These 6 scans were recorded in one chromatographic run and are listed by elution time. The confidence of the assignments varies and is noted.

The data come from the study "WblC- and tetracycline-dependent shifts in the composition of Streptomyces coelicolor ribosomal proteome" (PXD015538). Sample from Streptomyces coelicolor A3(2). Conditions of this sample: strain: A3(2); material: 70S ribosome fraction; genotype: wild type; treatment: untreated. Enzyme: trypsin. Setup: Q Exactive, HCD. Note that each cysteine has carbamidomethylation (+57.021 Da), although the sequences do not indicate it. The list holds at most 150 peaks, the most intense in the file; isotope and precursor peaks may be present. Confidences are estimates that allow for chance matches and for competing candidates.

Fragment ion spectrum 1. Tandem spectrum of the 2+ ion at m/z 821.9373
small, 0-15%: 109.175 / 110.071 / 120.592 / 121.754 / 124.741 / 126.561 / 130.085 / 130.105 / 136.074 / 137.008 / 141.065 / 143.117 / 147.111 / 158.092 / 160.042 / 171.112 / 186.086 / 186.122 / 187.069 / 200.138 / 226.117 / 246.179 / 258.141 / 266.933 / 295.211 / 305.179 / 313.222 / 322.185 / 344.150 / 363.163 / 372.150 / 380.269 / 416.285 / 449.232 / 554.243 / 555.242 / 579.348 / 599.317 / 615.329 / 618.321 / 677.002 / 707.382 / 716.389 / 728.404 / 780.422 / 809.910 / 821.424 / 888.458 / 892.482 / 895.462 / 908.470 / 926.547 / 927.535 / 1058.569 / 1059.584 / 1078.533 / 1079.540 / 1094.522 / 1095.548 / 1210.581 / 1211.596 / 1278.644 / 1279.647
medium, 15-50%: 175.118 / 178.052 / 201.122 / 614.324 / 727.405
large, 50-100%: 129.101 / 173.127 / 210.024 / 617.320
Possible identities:
  DKNNLGIATVPAGSTGK (confidence 0.75)
Fragment assignments: 129.101 -> y1-H2O, 130.085 -> y1-NH3, 130.105 -> y1-H2O 13C, 147.111 -> y1, 186.122 -> y2-H2O, 226.117 -> b2-H2O, 305.179 -> y3, 449.232 -> y5, 599.317 -> y7-H2O, 617.320 -> y7, 618.321 -> y7 13C, 716.389 -> y8, 1058.569 -> y12

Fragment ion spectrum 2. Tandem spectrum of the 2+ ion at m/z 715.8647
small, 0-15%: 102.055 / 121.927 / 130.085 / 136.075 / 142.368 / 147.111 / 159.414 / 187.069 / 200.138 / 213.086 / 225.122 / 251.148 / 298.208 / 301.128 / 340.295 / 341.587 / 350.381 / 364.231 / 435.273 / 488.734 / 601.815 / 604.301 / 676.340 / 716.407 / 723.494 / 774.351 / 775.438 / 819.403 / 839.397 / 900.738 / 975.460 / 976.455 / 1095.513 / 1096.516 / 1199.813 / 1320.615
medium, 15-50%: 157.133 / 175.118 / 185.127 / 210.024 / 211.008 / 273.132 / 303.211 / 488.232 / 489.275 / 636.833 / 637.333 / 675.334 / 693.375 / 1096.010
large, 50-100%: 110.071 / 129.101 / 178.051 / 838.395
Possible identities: no confident match

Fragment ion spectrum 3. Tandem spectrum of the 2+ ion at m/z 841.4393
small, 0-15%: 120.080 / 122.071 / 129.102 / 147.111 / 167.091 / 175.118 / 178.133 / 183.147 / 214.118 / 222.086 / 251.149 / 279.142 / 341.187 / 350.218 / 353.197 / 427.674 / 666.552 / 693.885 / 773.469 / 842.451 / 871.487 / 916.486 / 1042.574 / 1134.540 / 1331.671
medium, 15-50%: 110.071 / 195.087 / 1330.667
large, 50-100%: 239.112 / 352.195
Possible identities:
  THIPVFVTESMVGHK (confidence 0.90)
Fragment assignments: 110.071 -> H immonium, 120.080 -> F immonium, 129.102 -> y1-H2O, 147.111 -> y1, 167.091 -> internal GH-CO, 195.087 -> internal GH, 239.112 -> b2, 251.149 -> internal HI, 341.187 -> y3, 352.195 -> b3, 353.197 -> b3 13C, 1134.540 -> y10, 1330.667 -> y12, 1331.671 -> y12 13C

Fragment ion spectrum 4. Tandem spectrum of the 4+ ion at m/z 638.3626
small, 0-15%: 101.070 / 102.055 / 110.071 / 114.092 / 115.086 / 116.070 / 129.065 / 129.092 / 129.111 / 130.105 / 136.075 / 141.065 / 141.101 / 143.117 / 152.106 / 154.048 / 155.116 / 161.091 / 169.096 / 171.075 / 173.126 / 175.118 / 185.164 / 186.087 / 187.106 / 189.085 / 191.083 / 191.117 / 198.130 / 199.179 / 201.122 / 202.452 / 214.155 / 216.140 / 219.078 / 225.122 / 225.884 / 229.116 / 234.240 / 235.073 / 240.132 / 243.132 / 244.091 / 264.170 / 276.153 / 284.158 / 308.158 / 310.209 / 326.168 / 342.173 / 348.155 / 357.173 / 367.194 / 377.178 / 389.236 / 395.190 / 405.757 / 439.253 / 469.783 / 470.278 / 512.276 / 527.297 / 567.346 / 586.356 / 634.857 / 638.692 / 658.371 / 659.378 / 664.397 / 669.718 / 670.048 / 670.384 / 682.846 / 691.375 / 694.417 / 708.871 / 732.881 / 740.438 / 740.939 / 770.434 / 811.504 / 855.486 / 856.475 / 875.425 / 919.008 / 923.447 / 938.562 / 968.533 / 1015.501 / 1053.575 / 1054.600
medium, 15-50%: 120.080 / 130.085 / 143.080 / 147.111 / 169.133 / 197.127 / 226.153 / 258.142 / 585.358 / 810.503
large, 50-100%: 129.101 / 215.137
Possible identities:
  ELTSLGLKEAKDLVDGAPKPVLEK (confidence 0.90)
Fragment assignments: 102.055 -> a1, 129.101 -> y1-H2O, 130.085 -> y1-NH3, 130.105 -> y1-H2O 13C, 147.111 -> y1, 215.137 -> a2, 216.140 -> a2 13C, 225.122 -> b2-H2O, 243.132 -> b2, 244.091 -> internal DGA, 258.142 -> y2-H2O, 276.153 -> y2, 310.209 -> internal PVL, 326.168 -> b3-H2O, 389.236 -> y3, 405.757 -> y7++, 439.253 -> internal PVLE, 469.783 -> y9++, 527.297 -> y10++, 567.346 -> y5-H2O, 585.358 -> y5, 586.356 -> y5 13C, 664.397 -> internal PKPVLE, 669.718 -> y19+++, 691.375 -> b13-NH3++, 810.503 -> y7, 811.504 -> y7 13C, 919.008 -> y17++, 938.562 -> y9, 1053.575 -> y10

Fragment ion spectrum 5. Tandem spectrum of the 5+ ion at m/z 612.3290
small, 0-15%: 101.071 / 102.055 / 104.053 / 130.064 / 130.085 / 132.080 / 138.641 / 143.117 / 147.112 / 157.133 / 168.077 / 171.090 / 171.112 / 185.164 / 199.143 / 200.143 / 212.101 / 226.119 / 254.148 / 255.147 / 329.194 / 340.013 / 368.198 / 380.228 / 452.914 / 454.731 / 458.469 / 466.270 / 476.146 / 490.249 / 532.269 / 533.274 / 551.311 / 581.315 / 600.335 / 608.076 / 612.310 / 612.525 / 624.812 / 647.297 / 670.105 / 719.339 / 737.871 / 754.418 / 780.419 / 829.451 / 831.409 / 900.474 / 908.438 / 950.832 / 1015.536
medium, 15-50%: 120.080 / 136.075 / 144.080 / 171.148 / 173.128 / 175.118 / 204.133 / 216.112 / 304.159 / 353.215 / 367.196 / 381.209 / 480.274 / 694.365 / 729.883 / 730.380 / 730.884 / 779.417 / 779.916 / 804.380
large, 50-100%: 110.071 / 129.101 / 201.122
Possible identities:
  QGLVVSDKMDKTVVVAVEDRVTHALYGK (confidence 0.90)
Fragment assignments: 101.071 -> a1, 102.055 -> E immonium, 104.053 -> M immonium, 110.071 -> H immonium, 129.101 -> y1-H2O, 130.085 -> y1-NH3, 136.075 -> Y immonium, 147.112 -> y1, 168.077 -> b2-H2O, 204.133 -> y2, 367.196 -> y3, 368.198 -> y3 13C, 380.228 -> b4-H2O, 381.209 -> b4-NH3, 480.274 -> y4, 551.311 -> y5, 694.365 -> y12++, 729.883 -> y13++, 730.380 -> y13++ 13C, 730.884 -> y13++ 13C2, 779.417 -> y14++, 779.916 -> y14++ 13C, 780.419 -> y14++ 13C2

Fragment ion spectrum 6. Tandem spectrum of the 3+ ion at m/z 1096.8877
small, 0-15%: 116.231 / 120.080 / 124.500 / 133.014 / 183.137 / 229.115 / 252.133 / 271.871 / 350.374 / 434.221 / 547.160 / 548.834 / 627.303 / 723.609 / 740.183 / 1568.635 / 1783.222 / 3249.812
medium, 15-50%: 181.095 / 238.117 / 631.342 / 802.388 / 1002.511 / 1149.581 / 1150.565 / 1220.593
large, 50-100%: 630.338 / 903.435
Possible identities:
  IAANEAGITLDDQLFAGPTAVAFVTGDPVESAK (confidence 0.90)
Fragment assignments: 120.080 -> F immonium, 229.115 -> internal LD, 434.221 -> y4, 627.303 -> b7, 630.338 -> y6, 631.342 -> y6 13C, 802.388 -> y8, 903.435 -> y9, 1002.511 -> y10, 1149.581 -> y11, 1220.593 -> y12